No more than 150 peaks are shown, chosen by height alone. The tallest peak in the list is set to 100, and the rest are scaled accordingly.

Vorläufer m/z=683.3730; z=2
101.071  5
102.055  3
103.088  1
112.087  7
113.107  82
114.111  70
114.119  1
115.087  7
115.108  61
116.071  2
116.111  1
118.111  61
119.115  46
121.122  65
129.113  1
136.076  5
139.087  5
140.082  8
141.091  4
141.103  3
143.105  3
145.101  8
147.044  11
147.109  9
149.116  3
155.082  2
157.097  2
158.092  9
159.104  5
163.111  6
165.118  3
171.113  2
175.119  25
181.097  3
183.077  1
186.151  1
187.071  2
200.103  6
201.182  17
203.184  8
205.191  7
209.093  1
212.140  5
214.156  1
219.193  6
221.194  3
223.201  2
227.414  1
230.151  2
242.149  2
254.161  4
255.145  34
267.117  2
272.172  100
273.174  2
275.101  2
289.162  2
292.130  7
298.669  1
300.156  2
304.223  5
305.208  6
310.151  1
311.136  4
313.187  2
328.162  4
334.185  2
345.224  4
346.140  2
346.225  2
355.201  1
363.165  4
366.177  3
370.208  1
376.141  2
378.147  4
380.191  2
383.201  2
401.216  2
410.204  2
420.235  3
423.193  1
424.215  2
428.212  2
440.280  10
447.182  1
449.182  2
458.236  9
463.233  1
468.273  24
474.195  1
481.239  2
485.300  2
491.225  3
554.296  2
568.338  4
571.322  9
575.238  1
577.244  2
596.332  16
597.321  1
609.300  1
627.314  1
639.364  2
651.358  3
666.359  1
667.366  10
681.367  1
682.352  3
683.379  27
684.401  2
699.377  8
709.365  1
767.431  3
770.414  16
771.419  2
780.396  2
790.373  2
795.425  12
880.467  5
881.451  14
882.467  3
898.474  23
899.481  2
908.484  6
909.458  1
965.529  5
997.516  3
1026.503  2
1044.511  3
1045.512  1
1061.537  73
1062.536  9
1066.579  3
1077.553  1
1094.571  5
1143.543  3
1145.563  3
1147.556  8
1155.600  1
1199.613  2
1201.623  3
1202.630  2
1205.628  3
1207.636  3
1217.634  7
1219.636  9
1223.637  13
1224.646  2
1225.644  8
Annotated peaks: 101.071 imm Q, 102.055 imm E, 112.087 imm R-NH3, 113.107 reporter, 114.111 reporter, 114.119 reporter, 115.108 reporter, 116.111 reporter, 118.111 reporter, 119.115 reporter, 121.122 reporter, 129.113 imm R, 136.076 imm Y, 158.092 y1-NH3, 171.113 internal LG, 175.119 y1, 187.071 internal GE, 200.103 internal QA, 214.156 internal QL-CO, 242.149 internal QL, 254.161 y2-H2O, 255.145 y2-NH3, 272.172 y2, 273.174 y2 isotope, 300.156 internal LGE, 313.187 internal AQL, 328.162 internal QAQ, 370.208 internal AQLG, 383.201 y3-H2O, 401.216 y3, 428.212 internal QLGE, 440.280 a1, 458.236 y4, 468.273 b1, 554.296 y5-NH3, 568.338 a2, 571.322 y5, 596.332 b2, 639.364 a3, 667.366 b3, 681.367 y6-H2O, 683.379 p(2+), 699.377 y6, 767.431 a4, 770.414 y7, 771.419 y7 isotope, 795.425 b4, 880.467 y8-H2O, 881.451 y8-NH3, 898.474 y8, 899.481 y8 isotope, 965.529 b6, 1066.579 a7, 1077.553 b7-NH3, 1094.571 b7
Putative peptide: (+304.21)-YQAQLGEPR
How sure: 99%
Close rivals: n/a
Modified residues: an iTRAQ 8-plex tag on the N-terminus; Chemical formula: C53[13C]7H96N17[15N]O18; Calculated monoisotopic mass: 1364.7355 Da; Precursor error: -3.0 ppm; Share of listed intensity explained: 67%; Backbone bonds with an ion: 8 of 8; Measured neutral mass: 1364.731 Da; Stretches of unproven order: none

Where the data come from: Species: Capra hircus. The sample: strain: Anhui white goat; material: ovary; itraq mix: prepubertal and pubertal ovaries. Peptides were produced with trypsin as the protease. The mass spectrometer used for acquisition was Q Exactive HF.